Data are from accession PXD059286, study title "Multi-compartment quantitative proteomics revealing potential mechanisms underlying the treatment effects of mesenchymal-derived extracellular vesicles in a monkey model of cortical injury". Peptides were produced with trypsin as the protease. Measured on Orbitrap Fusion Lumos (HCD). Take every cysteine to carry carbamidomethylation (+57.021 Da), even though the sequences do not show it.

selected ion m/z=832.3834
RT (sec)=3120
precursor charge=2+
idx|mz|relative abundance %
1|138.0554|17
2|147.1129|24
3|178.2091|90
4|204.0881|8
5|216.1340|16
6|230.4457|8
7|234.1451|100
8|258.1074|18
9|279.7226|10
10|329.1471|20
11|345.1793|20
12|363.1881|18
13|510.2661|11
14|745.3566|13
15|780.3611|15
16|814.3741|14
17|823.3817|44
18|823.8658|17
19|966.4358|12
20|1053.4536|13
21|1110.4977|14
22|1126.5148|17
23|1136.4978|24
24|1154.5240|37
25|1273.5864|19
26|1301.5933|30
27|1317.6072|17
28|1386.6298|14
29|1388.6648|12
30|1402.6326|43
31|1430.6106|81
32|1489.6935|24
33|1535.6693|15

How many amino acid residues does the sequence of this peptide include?
15 amino acid residues.

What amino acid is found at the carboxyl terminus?
That is lysine (K).

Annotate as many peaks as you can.
147.1129 [y1 +K], 234.1451 [y2 +S], 363.1881 [y3 +E], 1317.6072 [y11], 1388.6648 [y12 +A], 1489.6935 [y13 +T], 745.3566 [y13 2+], 780.3611 [b7], 966.4358 [b9 +EG], 1053.4536 [b10 +S], 1154.5240 [b11 +T], 1301.5933 [b12 +F], 1430.6106 [b13 +E], 216.1340 [y2-H2O], 345.1793 [y3-H2O], 258.1074 [b3-H2O], 329.1471 [b4-H2O], 1136.4978 [b11-H2O], 1126.5148 [a11], 1273.5864 [a12], 1402.6326 [a13], 823.3817 [prec-H2O 2+], 823.8658 [prec-NH3 2+]

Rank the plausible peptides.
1) SSTAYNREGSTFESK [99%]

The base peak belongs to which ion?
The identity of the m/z 234.1451 peak is y2: the last 2 residues (SK), charge 1+.

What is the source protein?
Fibrinogen alpha chain (EGK_16176, G7MS63), residues 565 to 579; it is shared, with other genes numbering 1.

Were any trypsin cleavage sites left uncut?
Cleavage was missed after R7, for a total of 1.

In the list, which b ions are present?
b7, b9, b10, b11, b12 and b13.